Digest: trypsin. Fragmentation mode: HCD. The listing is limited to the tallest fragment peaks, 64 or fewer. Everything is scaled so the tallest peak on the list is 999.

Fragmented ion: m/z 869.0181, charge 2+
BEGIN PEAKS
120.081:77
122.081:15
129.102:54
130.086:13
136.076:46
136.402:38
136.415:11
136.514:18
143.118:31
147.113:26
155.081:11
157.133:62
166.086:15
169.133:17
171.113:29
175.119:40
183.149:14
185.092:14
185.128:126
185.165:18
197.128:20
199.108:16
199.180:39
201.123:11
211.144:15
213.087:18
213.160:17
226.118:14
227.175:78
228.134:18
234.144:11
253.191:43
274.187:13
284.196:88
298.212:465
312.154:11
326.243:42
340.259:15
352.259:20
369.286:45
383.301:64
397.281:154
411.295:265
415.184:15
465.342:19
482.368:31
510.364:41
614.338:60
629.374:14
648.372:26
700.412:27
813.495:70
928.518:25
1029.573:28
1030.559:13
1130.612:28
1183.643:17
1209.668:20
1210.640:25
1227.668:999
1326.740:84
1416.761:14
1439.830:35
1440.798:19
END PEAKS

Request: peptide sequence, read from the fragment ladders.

A neutral mass of 1736.022 Da follows from the precursor at m/z 869.0181 with charge 2+.

The y-ion series, read from the C-terminus, with a start of 19.018 (water plus a proton):
y1 175.119: +156.101 = R
y2 274.187: +99.068 = V
y(n) 629.374: +355.187 = a gap (residues unknown)
y(n) 700.412: +71.038 = A
y(n) 813.495: +113.083 = L/I
y(n) 928.518: +115.023 = D
y(n) 1029.573: +101.055 = T
y(n) 1130.612: +101.039 = T
y(n) 1227.668: +97.056 = P
y(n) 1326.740: +99.072 = V
y(n) 1439.830: +113.090 = L/I
From the final y ion to the full peptide (MH+): 297.20 = a gap (residues unknown)

We read the b series from the N-terminus, starting from a proton (1.007):
b2 185.128: +184.121 = a gap that may be A + L/I (this step gives no order)
b3 298.212: +113.084 = L/I
b4 411.295: +113.083 = L/I
b5 510.364: +99.069 = V

That gives [gap 184.121]LLVPTTDLA[gap 355.187]VR; these steps do not settle the rest. L = Leu or Ile.

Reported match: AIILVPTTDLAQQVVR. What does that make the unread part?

AI accounts for the 184.121 gap (calc. 184.121).
QQV accounts for the 355.187 gap (calc. 355.186).
The whole peptide comes to 1736.020 Da, against 1736.022 measured.

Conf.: almost certain
Matched peaks:
mz,ion
157.133,a2
169.133,internal VP-CO
171.113,internal PT-CO
175.119,y1
185.128,b2
185.165,internal LV-CO
197.128,internal VP
199.108,internal PT
199.180,internal II-CO
213.160,internal LV
227.175,internal II
228.134,internal QV
274.187,y2
298.212,b3
326.243,internal ILV
340.259,internal IIL
383.301,a4
411.295,b4
415.184,internal PTTD
482.368,a5
510.364,b5
614.338,y11++
629.374,y5
700.412,y6
813.495,y7
928.518,y8
1029.573,y9
1130.612,y10
1209.668,y11-H2O
1210.640,y11-NH3
1227.668,y11
1326.740,y12
1439.830,y13